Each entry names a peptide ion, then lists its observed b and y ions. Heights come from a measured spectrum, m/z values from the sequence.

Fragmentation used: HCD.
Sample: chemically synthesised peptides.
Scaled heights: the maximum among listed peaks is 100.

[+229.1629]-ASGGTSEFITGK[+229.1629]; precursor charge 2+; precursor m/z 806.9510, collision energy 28
301.207 / 76 b1
376.276 / 30 y1
388.239 / 41 b2
433.297 / 82 y2
445.261 / 18 b3
502.282 / 17 b4
534.345 / 100 y3
603.330 / 21 b5
647.429 / 33 y4
690.362 / 24 b6
794.497 / 69 y5
819.405 / 75 b7
923.540 / 15 y6
966.473 / 52 b8
1010.572 / 25 y7
1079.557 / 53 b9
1111.620 / 16 y8
1168.641 / 14 y9
1180.605 / 31 b10
1225.663 / 29 y10
1312.695 / 60 y11

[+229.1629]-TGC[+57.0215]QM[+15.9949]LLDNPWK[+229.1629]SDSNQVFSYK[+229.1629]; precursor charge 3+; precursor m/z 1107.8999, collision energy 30
331.218 / 10 b1
376.276 / 30 y1
539.339 / 15 y2
548.270 / 5 b3
626.371 / 20 y3
676.329 / 5 b4
773.440 / 30 y4
823.364 / 5 b5
872.508 / 15 y5
880.983 / 10 y11(2+)
936.448 / 10 b6
960.000 / 20 b12(2+)
1000.567 / 15 y6
1003.516 / 5 b13(2+)
1022.549 / 55 y13(2+)
1049.532 / 10 b7
1061.029 / 40 b14(2+)
1079.570 / 100 y14(2+)
1114.609 / 5 y7
1137.084 / 10 y15(2+)
1161.567 / 5 b16(2+)
1164.559 / 45 b8
1193.626 / 15 y16(2+)
1201.641 / 40 y8
1225.596 / 10 b17(2+)
1250.168 / 5 y17(2+)
1275.130 / 10 b18(2+)
1278.602 / 15 b9
1316.668 / 15 y9
1348.664 / 5 b19(2+)
1403.700 / 20 y10

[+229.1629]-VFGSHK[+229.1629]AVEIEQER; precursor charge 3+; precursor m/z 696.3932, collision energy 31
175.119 / 67 y1
329.239 / 44 b1
432.220 / 33 y3
557.842 / 44 b6(2+)
593.361 / 33 b7(2+)
665.880 / 22 y9(2+)
674.347 / 44 y5
707.416 / 67 b9(2+)
734.409 / 22 y10(2+)
763.958 / 33 b10(2+)
803.389 / 22 y6
806.436 / 22 y12(2+)
828.480 / 56 b11(2+)
879.970 / 100 y13(2+)
892.509 / 22 b12(2+)
902.458 / 22 y7
957.030 / 78 b13(2+)
973.495 / 33 y8

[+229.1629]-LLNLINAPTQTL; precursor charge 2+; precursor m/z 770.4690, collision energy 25
132.102 / 2 y1
233.150 / 12 y2
343.254 / 2 b1
361.208 / 5 y3
456.338 / 2 b2
462.256 / 1 y4
559.309 / 44 y5
570.381 / 5 b3
630.346 / 10 y6
683.465 / 16 b4
744.389 / 4 y7
796.549 / 37 b5
910.592 / 30 b6
981.629 / 100 b7
1179.730 / 10 b9
1307.788 / 5 b10

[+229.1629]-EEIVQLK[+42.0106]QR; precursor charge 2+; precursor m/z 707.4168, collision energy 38
175.119 / 100 y1
303.178 / 14 y2
359.213 / 50 b1
473.283 / 12 y3
488.255 / 74 b2
586.367 / 14 y4
601.339 / 64 b3
700.408 / 78 b4
813.494 / 44 y6
828.466 / 59 b5
926.578 / 21 y7
941.551 / 37 b6
1055.621 / 17 y8

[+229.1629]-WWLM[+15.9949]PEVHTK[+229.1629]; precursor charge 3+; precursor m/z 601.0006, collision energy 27
307.695 / 76 y3(2+)
357.229 / 50 y4(2+)
376.276 / 36 y1
416.250 / 10 b1
470.277 / 77 y6(2+)
477.323 / 100 y2
543.794 / 13 y7(2+)
602.329 / 17 b2
614.382 / 99 y3
662.839 / 28 b8(2+)
693.376 / 6 y9(2+)
715.413 / 43 b3
842.493 / 3 y5
862.448 / 65 b4
939.546 / 21 y6
1088.544 / 15 b6
1187.612 / 14 b7